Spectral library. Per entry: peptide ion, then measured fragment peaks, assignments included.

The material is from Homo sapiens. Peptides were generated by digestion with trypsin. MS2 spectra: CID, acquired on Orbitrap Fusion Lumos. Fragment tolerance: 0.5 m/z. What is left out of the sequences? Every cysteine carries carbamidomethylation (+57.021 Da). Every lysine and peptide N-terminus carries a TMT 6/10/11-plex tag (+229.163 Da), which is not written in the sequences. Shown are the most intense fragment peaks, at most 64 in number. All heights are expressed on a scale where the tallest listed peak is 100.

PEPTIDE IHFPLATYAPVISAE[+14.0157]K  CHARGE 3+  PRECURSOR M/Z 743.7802
Peak: 390.3 / 8
Peak: 454.9 / 4
Peak: 493.9 / 25 <y7^2>
Peak: 494.8 / 3
Peak: 496.4 / 11
Peak: 501.3 / 2 <y2-H2O>
Peak: 505.3 / 4 <b7^2>
Peak: 519.3 / 27 <y2>
Peak: 520.3 / 6
Peak: 529.4 / 7 <y8^2>
Peak: 564.0 / 2
Peak: 578.0 / 17 <b8-H2O^2>
Peak: 587.1 / 12 <b8^2>
Peak: 590.4 / 18 <y3>
Peak: 591.3 / 4 <y3+i>
Peak: 613.6 / 3
Peak: 622.6 / 100 <b9^2>
Peak: 623.4 / 9
Peak: 631.3 / 5
Peak: 643.4 / 2
Peak: 671.1 / 5
Peak: 677.4 / 27 <y4>
Peak: 678.4 / 9 <y4+i>
Peak: 695.4 / 4
Peak: 709.4 / 3
Peak: 716.2 / 4
Peak: 720.6 / 29 <b11^2>
Peak: 721.5 / 6
Peak: 722.3 / 3
Peak: 726.4 / 4
Peak: 728.4 / 4
Peak: 729.4 / 3
Peak: 731.2 / 7
Peak: 732.2 / 4
Peak: 733.7 / 3
Peak: 735.0 / 5
Peak: 768.0 / 2
Peak: 776.9 / 19 <b12^2>
Peak: 777.6 / 33
Peak: 790.4 / 12 <y5>
Peak: 791.3 / 6 <y5+i>
Peak: 811.6 / 9 <b13-H2O^2>
Peak: 812.5 / 3
Peak: 820.3 / 14 <b13^2>
Peak: 821.0 / 23
Peak: 835.3 / 3
Peak: 847.2 / 35 <b14-H2O^2>
Peak: 848.0 / 7
Peak: 856.1 / 20 <b14^2>
Peak: 857.1 / 4
Peak: 858.0 / 3
Peak: 866.7 / 2
Peak: 877.1 / 2
Peak: 915.4 / 13
Peak: 920.8 / 22
Peak: 921.5 / 7
Peak: 986.6 / 36 <y7>
Peak: 987.5 / 21 <y7+i>
Peak: 988.5 / 4
Peak: 1057.6 / 7 <y8>
Peak: 1058.5 / 4 <y8+i>
Peak: 1172.6 / 3 <b8>
Peak: 1243.6 / 13 <b9>
Peak: 1244.6 / 14
Confidence in the match: 0.90